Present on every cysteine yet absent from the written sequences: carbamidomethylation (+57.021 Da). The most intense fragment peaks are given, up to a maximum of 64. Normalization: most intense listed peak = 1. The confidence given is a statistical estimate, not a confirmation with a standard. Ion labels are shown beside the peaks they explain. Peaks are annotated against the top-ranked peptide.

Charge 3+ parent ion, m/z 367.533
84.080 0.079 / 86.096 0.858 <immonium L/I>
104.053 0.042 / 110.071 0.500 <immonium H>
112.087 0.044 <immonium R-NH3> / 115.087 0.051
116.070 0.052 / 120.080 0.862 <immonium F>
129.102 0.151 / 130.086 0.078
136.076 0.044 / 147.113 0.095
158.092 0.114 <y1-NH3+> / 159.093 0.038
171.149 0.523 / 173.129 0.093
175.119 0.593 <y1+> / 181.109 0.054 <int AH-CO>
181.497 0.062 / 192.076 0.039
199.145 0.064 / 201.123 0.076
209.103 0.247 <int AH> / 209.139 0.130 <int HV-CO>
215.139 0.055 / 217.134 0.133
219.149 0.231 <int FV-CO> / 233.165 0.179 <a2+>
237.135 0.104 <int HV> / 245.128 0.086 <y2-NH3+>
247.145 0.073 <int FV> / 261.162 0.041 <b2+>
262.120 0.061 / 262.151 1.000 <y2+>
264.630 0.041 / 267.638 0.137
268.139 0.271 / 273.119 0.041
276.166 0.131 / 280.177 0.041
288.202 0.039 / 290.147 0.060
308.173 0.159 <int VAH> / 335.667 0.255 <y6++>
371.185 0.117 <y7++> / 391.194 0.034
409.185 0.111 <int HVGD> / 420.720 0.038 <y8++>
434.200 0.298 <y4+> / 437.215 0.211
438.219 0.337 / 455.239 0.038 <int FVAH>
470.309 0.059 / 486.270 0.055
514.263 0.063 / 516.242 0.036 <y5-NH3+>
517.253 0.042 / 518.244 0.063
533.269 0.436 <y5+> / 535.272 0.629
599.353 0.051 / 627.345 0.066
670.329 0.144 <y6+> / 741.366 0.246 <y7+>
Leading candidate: LFVAHVGDSR
Posterior probability: 99%
Mods: none | Theoretical neutral mass: 1099.5774 Da | Explained intensity: 63% | Measured neutral mass: 1099.577 Da

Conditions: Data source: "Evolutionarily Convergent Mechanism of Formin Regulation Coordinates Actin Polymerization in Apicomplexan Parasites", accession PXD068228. Taxon: Toxoplasma gondii ME49. Bead-bound proteins boiled in reducing buffer, partly separated on 12% Bis-Tris gel, Coomassie-stained, excised, reduced, alkylated, trypsin-digested in gel; 2 h C18 nanoLC on Orbitrap Eclipse, data-dependent HCD MS2. Sample conditions: strain: ME49; extract: in-gel tryptic digest. Enzymatic digestion was performed using trypsin. Instrument = Orbitrap Eclipse.